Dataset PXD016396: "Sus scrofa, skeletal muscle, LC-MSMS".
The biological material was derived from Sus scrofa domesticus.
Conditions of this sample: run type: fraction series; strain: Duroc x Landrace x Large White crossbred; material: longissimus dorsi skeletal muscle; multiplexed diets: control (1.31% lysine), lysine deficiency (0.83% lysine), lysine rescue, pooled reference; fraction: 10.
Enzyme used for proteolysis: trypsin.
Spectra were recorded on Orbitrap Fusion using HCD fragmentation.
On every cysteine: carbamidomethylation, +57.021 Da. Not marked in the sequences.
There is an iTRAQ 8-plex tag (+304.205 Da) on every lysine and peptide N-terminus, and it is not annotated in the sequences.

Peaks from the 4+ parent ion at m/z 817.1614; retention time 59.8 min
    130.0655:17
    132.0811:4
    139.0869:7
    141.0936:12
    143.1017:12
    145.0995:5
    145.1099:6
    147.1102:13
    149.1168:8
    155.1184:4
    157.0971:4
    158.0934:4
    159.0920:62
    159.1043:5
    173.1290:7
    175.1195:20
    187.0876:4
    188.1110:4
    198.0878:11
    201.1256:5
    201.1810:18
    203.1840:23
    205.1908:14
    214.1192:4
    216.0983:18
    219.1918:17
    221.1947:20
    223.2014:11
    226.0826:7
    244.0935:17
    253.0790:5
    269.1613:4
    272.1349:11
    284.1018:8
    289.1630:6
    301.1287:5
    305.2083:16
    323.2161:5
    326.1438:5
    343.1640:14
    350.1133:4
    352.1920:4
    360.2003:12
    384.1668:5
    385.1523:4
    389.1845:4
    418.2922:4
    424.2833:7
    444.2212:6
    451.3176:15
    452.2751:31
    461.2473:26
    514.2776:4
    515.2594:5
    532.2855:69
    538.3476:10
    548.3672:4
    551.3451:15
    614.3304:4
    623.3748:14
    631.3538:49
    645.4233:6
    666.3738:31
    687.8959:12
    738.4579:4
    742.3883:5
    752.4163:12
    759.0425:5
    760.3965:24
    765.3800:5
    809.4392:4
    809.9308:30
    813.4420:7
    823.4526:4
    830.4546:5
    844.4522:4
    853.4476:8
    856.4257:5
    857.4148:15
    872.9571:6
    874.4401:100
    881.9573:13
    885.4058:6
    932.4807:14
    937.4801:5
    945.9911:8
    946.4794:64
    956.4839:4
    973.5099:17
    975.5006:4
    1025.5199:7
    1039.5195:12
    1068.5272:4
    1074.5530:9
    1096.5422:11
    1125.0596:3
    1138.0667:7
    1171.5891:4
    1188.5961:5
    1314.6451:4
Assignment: FVDFKEEDSGEWNTVNEVATANR (prob. 99%)
Modified residues: only the fixed ones | Mass error: +0.5 ppm | Termini: one end was not made by the enzyme
Peak identities:
m/z 158.0934: y1-17
m/z 159.0920: imm W
m/z 175.1195: y1
m/z 198.0878: internal NT-18
m/z 214.1192: internal VN
m/z 216.0983: internal NT
m/z 226.0826: internal NE-18
m/z 244.0935: internal NE
m/z 272.1349: y2-17
m/z 289.1630: y2
m/z 301.1287: internal WN
m/z 343.1640: internal VNE
m/z 360.2003: y3
m/z 424.2833: a1
m/z 444.2212: y4-17
m/z 452.2751: b1
m/z 461.2473: y4
m/z 514.2776: y5-18
m/z 515.2594: y5-17
m/z 532.2855: y5
m/z 551.3451: b2
m/z 614.3304: y6-17
m/z 623.3748: b5^2
m/z 631.3538: y6
m/z 666.3738: b3
m/z 687.8959: b6^2
m/z 742.3883: y7-18
m/z 752.4163: b7^2
m/z 760.3965: y7
m/z 809.9308: b8^2
m/z 813.4420: b4
m/z 844.4522: b9-18^2
m/z 853.4476: b9^2
m/z 856.4257: y8-18
m/z 857.4148: y8-17
m/z 872.9571: b10-18^2
m/z 874.4401: y8
m/z 881.9573: b10^2
m/z 937.4801: b11-18^2
m/z 946.4794: b11^2
m/z 956.4839: y9-17
m/z 973.5099: y9
m/z 1039.5195: b12^2
m/z 1074.5530: y10
m/z 1096.5422: b13^2
m/z 1138.0667: b14-18^2
m/z 1171.5891: y11-17
m/z 1188.5961: y11